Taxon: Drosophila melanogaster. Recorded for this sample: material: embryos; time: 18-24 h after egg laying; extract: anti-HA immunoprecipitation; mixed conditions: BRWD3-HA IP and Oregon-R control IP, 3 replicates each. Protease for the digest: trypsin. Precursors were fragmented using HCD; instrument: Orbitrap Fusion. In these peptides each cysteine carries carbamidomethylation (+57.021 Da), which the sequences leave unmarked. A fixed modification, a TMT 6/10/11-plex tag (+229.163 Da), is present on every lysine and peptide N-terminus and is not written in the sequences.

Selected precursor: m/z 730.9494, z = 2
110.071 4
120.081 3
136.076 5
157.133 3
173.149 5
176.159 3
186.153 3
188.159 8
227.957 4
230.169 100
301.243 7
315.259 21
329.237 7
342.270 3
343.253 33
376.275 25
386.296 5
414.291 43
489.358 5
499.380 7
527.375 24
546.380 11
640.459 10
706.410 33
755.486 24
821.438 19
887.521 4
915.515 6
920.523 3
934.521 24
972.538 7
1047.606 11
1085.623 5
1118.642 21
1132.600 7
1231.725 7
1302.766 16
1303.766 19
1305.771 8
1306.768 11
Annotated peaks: y1 +K (376.275), y2 +L (489.358), y3 +G (546.380), y4 +C (706.410), y5 +D (821.438), y6 +L (934.521), y7 +I (1047.606), y8 +A (1118.642), b1 +I (343.253), b2 +A (414.291), b3 +I (527.375), b4 +L (640.459), b5 +D (755.486), b6 +C (915.515), b7 +G (972.538), b8 +L (1085.623), a1 (315.259), a2 (386.296), a3 (499.380), a6 (887.521), tag ion (230.169)
Matches:
  IAILDCGLK [99%]
PTMs: only the fixed ones
Formula: C60[13C]8H119N13[15N]2O17S
Error: +0.3 ppm
Explained intensity: 77%
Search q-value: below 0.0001
Organism: Drosophila melanogaster